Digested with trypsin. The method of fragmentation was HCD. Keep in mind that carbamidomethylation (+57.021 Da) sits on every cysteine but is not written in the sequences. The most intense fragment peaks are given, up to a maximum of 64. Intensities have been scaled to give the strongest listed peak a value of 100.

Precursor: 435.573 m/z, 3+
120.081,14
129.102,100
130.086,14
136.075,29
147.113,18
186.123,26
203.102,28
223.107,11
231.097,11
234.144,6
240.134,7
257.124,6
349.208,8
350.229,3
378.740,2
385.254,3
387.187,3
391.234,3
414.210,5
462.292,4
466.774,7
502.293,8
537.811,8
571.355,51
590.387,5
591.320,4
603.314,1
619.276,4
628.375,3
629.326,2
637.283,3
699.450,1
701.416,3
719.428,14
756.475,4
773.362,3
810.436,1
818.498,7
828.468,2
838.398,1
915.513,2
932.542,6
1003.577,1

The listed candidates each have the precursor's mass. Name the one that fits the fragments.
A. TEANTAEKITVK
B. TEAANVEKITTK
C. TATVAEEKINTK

B, TEAANVEKITTK. For the b and y ions, the match counts are 5 for A, 12 for B and 1 for C.

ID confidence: secure, 99%
Peak annotations:
129.102	y1-H2O
203.102	a2
147.113	y1
719.428	y6
130.086	y1-NH3
231.097	b2
349.208	y3
537.811	y10++
502.293	y9++
466.774	y8++
818.498	y7
257.124	int(AAN)
932.542	y8
590.387	y5
462.292	y4
701.416	y6-H2O
915.513	y8-NH3
1003.577	y9